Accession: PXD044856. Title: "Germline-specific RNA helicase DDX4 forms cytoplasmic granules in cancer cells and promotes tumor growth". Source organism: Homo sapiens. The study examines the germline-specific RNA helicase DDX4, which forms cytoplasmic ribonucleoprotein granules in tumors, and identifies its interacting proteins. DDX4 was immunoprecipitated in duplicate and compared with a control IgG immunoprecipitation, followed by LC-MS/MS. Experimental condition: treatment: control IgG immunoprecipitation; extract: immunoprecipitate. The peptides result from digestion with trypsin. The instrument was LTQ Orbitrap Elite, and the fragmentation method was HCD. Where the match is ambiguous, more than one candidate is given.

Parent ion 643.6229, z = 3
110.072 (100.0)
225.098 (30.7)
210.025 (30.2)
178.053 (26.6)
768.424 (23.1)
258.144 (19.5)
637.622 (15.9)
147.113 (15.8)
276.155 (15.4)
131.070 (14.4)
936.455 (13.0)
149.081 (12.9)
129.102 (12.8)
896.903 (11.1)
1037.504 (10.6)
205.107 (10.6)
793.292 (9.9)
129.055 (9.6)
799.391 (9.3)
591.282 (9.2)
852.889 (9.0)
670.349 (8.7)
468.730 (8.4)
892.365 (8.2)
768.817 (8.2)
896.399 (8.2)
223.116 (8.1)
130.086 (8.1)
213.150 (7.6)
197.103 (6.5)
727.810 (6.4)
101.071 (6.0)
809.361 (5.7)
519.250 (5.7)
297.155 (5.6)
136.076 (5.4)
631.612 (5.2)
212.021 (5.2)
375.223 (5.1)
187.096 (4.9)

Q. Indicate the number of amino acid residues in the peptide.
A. 17 residues in total.

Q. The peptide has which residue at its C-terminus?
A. It is lysine (K).

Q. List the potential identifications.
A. HSSYSCQVTHEGHTVEK
Chance of being right: 99%
Other possibilities: none found

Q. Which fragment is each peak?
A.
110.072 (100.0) imm. H
225.098 (30.7) b(2)
210.025 (30.2) ?
178.053 (26.6) ?
768.424 (23.1) ?
258.144 (19.5) y(2)-H2O
637.622 (15.9) p-H2O+++
147.113 (15.8) y(1)
276.155 (15.4) y(2)
131.070 (14.4) ?
936.455 (13.0) y(8)
149.081 (12.9) ?
129.102 (12.8) y(1)-H2O
896.903 (11.1) y(16)++ M+1
1037.504 (10.6) y(9)
205.107 (10.6) ?
793.292 (9.9) b(7)
129.055 (9.6) ?
799.391 (9.3) y(7)
591.282 (9.2) ?
852.889 (9.0) y(15)++
670.349 (8.7) y(6)
468.730 (8.4) y(8)++
892.365 (8.2) b(8)
768.817 (8.2) b(14)-H2O++
896.399 (8.2) y(16)++
223.116 (8.1) ?
130.086 (8.1) y(1)-NH3
213.150 (7.6) ?
197.103 (6.5) a(2)
727.810 (6.4) ?
101.071 (6.0) imm. Q
809.361 (5.7) y(14)++
519.250 (5.7) y(9)++
297.155 (5.6) ?
136.076 (5.4) imm. Y
631.612 (5.2) ?
212.021 (5.2) ?
375.223 (5.1) y(3)
187.096 (4.9) ?

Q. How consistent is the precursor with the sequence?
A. The calculated m/z comes out at 643.6234, for an error of -0.7 ppm.

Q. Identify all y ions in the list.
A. y1, y2, y3, y6, y7, y8, y9, y14, y15 and y16.

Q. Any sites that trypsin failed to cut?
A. It has none.

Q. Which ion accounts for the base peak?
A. The peak at m/z 110.072 is imm. H: the immonium ion of histidine.